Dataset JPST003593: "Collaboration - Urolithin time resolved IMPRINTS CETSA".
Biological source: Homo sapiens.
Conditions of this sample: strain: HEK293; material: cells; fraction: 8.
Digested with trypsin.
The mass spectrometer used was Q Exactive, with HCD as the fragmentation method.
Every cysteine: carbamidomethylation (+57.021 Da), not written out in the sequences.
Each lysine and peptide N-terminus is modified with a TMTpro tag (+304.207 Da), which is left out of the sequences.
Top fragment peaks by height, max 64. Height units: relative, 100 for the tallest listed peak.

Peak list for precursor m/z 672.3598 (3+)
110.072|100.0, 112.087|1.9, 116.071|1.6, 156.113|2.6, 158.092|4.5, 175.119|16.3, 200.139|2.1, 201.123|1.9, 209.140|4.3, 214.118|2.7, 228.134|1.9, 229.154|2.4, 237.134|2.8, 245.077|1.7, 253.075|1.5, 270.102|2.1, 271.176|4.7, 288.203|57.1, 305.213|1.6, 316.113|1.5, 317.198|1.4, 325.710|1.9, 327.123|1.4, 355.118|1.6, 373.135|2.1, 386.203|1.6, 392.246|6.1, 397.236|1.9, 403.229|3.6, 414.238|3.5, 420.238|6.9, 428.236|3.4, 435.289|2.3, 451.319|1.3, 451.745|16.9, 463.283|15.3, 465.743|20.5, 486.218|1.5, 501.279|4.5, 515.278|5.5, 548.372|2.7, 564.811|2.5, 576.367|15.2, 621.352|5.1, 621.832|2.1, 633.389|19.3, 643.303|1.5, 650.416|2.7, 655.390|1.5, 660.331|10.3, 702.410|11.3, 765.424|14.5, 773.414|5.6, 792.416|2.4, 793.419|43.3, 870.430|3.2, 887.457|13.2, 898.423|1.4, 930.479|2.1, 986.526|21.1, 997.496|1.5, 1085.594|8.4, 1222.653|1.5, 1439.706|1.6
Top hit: SAIGCHVVNIGAEDLR
Confidence: 99%
Alternative assignments: none in contention
Calculated monoisotopic mass: 2014.0590 Da | Mass error: -0.7 ppm | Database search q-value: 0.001 | Measured neutral mass: 2014.058 Da | Residues the ladder does not order: G11-E13
Fragment assignments: 110.07 imm H, 112.09 imm R-NH3, 158.09 y1-NH3, 175.12 y1, 200.14 internal NI-CO, 209.14 internal HV-CO, 214.12 internal VN, 228.13 internal NI, 237.13 internal HV, 245.08 internal ED, 271.18 y2-NH3, 288.20 y2, 305.21 cleaved tag, 316.11 internal AED, 355.12 internal GCH, 373.14 internal GAED, 386.20 y3-NH3, 392.25 b1, 403.23 y3, 435.29 a2, 463.28 b2, 465.74 b6++, 515.28 b7++, 548.37 a3, 564.81 b8++, 576.37 b3, 621.83 b9++, 633.39 b4, 643.30 y6-NH3, 660.33 y6, 765.42 a5, 773.41 y7, 793.42 b5, 870.43 y8-NH3, 887.46 y8, 930.48 b6, 986.53 y9, 1085.59 y10, 1222.65 y11, 1439.71 y13